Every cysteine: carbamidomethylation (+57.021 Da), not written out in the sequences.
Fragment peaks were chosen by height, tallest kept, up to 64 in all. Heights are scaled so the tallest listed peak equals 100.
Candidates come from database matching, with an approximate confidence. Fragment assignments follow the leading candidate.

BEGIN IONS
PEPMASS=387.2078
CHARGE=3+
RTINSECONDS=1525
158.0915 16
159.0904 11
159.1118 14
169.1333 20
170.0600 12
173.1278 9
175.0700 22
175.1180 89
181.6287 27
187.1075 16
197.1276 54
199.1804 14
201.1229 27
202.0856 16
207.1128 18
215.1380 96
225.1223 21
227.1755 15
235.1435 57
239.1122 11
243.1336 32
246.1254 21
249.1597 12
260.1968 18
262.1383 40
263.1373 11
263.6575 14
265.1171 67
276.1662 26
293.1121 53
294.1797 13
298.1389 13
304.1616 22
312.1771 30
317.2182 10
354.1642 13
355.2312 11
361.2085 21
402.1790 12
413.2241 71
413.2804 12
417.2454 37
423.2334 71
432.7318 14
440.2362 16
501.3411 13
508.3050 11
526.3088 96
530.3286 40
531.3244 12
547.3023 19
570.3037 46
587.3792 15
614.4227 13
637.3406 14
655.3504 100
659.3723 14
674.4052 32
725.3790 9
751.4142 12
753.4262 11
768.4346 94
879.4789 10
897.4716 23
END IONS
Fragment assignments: y1 (175.12), y2 (312.18), y3 (413.22), y3^2 (207.11), y4 (526.31), y4^2 (263.66), y5 (655.35), y6 (768.43), y7 (897.47), b2 (263.14), y1-NH3 (158.09), y5-H2O (637.34), y6-NH3 (751.41), y7-H2O^2 (440.24), a2 (235.14)
Candidates, best first:
#1 VYELELTHR, 99%
Modifications: none; Error: -1.5 ppm; Bonds covered: 7 of 8; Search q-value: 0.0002; From protein: General transcriptional corepressor TUP1 (TUP1, P16649); Protein positions: 59-67; Taxon: Saccharomyces cerevisiae; Observed mass: 1158.602 Da

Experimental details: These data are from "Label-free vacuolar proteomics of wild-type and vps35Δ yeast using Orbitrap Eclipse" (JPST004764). Species: Saccharomyces cerevisiae. Experimental condition: strain: BY4741; material: isolated vacuoles; genotype: vps35 deletion; time: stationary phase. Proteins were subjected to digestion with trypsin. MS2 spectra: HCD, acquired on Orbitrap Eclipse.